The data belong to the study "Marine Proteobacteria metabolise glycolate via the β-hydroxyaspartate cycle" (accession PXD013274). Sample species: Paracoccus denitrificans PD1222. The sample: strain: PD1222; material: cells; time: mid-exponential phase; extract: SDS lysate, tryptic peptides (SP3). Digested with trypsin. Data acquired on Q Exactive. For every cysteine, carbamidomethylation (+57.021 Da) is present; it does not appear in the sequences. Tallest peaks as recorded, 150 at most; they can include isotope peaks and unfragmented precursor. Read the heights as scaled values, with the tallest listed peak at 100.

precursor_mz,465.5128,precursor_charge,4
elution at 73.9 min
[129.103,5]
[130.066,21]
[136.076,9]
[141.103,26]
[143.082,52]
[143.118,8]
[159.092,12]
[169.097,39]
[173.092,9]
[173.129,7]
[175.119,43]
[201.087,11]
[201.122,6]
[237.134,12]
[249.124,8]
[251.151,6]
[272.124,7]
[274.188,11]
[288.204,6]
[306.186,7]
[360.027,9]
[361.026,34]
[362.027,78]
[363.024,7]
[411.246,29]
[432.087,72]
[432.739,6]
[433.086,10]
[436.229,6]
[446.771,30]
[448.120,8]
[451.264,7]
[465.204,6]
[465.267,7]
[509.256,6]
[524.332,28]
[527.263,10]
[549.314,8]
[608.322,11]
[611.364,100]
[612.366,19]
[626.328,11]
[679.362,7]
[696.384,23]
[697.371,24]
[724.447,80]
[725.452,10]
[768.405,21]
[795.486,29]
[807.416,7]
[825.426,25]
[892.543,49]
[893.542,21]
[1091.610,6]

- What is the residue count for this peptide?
  Residue count: 17.

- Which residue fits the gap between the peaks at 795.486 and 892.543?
  The two peaks differ by 97.057; this matches proline (P), residue mass 97.053.

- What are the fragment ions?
  175.119  y1 +R
274.188  y2 +V
411.246  y3 +H
524.332  y4 +L
611.364  y5 +S
306.186  y5++
724.447  y6 +L
795.486  y7 +A
892.543  y8 +P
446.771  y8++
143.082  b2 +AA
272.124  b3 +E
768.405  b7
141.103  int PA-CO
169.097  int PA
173.092  int AE-CO
173.129  int LS-CO
201.087  int AE
201.122  int LS
237.134  int HV
251.151  int LH
436.229  int HVAQ
451.264  int LSLH
527.263  int EFLH
612.366  y5 M+1
725.452  y6 M+1
893.542  y8 M+1

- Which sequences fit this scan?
  AAEFLHVAQPALSLHVR (prob. 99%)